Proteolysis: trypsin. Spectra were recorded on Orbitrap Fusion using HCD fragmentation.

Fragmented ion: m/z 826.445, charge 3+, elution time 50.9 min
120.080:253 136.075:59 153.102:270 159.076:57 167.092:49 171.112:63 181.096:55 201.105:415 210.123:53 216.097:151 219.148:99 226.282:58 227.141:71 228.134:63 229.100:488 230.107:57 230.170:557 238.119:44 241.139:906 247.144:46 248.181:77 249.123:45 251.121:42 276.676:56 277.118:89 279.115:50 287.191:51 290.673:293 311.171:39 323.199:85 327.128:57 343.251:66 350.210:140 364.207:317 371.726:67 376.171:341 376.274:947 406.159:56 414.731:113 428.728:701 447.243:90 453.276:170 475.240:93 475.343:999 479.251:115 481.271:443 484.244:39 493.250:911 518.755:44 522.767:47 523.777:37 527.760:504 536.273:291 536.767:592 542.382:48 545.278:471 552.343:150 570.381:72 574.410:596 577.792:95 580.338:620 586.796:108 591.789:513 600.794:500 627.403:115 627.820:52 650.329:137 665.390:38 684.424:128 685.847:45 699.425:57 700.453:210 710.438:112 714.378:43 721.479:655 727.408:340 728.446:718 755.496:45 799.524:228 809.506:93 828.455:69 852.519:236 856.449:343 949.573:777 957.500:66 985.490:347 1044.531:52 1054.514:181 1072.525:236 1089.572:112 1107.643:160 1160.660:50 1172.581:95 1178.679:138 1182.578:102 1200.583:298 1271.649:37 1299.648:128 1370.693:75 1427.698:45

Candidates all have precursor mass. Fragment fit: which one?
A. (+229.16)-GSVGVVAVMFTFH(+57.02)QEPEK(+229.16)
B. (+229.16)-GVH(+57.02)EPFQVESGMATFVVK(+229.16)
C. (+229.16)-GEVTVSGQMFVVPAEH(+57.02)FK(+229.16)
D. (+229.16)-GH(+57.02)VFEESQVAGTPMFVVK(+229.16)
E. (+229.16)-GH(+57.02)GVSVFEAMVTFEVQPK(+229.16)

The peptide is (+229.16)-GH(+57.02)VFEESQVAGTPMFVVK(+229.16) (D). Totals of matched b and y ions: 3 for A, 7 for B, 2 for C, 28 for D and 5 for E.

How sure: strong
Assignments:
m/z 120.080: Imm-F
m/z 159.076: int. GT
m/z 171.112: int. VA
m/z 201.105: int. PM-CO
m/z 216.097: int. SQ
m/z 219.148: int. VF-CO
m/z 228.134: int. QV
m/z 229.100: int. PM
m/z 230.170: tag ion
m/z 241.139: b2²⁺
m/z 247.144: int. VF
m/z 249.123: int. FE-CO
m/z 251.121: int. MF-CO
m/z 277.118: int. FE
m/z 279.115: int. MF
m/z 287.191: b1
m/z 290.673: b3²⁺
m/z 364.207: b4²⁺
m/z 376.171: int. PMF
m/z 376.274: y1
m/z 406.159: int. FEE
m/z 428.728: b5²⁺
m/z 453.276: a2
m/z 475.240: int. PMFV
m/z 475.343: y2
m/z 481.271: b2
m/z 484.244: b6-H2O²⁺
m/z 493.250: b6²⁺
m/z 527.760: b7-H2O²⁺
m/z 536.767: b7²⁺
m/z 552.343: a3
m/z 574.410: y3
m/z 580.338: b3
m/z 591.789: b8-H2O²⁺
m/z 600.794: b8²⁺
m/z 650.329: b9²⁺
m/z 685.847: b10²⁺
m/z 721.479: y4
m/z 727.408: b4
m/z 828.455: a5
m/z 852.519: y5
m/z 856.449: b5
m/z 949.573: y6
m/z 957.500: a6
m/z 985.490: b6
m/z 1044.531: a7
m/z 1054.514: b7-H2O
m/z 1072.525: b7
m/z 1107.643: y8
m/z 1160.660: y9-H2O
m/z 1172.581: a8
m/z 1178.679: y9
m/z 1182.578: b8-H2O
m/z 1200.583: b8
m/z 1271.649: a9
m/z 1299.648: b9
m/z 1370.693: b10
m/z 1427.698: b11